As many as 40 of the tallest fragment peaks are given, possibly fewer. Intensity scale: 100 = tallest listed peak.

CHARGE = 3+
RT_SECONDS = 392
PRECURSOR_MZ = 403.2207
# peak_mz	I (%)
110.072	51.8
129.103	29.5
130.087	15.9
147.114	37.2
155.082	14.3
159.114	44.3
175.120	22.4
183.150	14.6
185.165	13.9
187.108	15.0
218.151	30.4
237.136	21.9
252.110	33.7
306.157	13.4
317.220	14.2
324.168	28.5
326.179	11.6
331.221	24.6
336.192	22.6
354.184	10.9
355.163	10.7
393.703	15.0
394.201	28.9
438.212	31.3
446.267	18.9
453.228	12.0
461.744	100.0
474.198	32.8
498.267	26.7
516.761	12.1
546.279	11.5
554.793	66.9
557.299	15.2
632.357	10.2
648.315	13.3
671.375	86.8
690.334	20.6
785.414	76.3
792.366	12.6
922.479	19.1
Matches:
- VSVHNPQEVAK (very strong, 99%)
Molecular formula: C52H86N16O17
Calculated mass: 1206.6357 Da
Precursor mass error: +3.8 ppm
Matched intensity: 74%
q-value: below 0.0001
Source protein: Ketoisovalerate oxidoreductase subunit VorA (DEACI_2535, A0A8S0XY86)
Species: Acididesulfobacillus acetoxydans
Residues the ladder does not order: P6-Q7
Ions assigned: H immonium = 110.072 | y1-H2O = 129.103 | y1-NH3 = 130.087 | y1 = 147.114 | y3++ = 159.114 | b2 = 187.108 | y2 = 218.151 | internal VH = 237.136 | internal HN = 252.110 | internal SVH-H2O = 306.157 | y3 = 317.220 | internal SVH = 324.168 | y6++ = 336.192 | internal PQE = 355.163 | internal SVHN = 438.212 | y4 = 446.267 | y8-NH3++ = 453.228 | y8++ = 461.744 | y10-NH3++ = 546.279 | y10++ = 554.793 | y5-NH3 = 557.299 | y6 = 671.375 | y7 = 785.414 | y8 = 922.479

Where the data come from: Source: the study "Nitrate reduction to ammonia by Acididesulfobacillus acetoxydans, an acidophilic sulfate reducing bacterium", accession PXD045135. Sample organism: Acididesulfobacillus acetoxydans. Sample details: strain: DSM 29876; material: cells; medium: anoxic basal medium with glycerol and yeast extract; time: mid-exponential phase; treatment: nitrate as electron acceptor (20 mM nitrate). Protein digestion was performed with trypsin. Instrument: Orbitrap Exploris 480, HCD.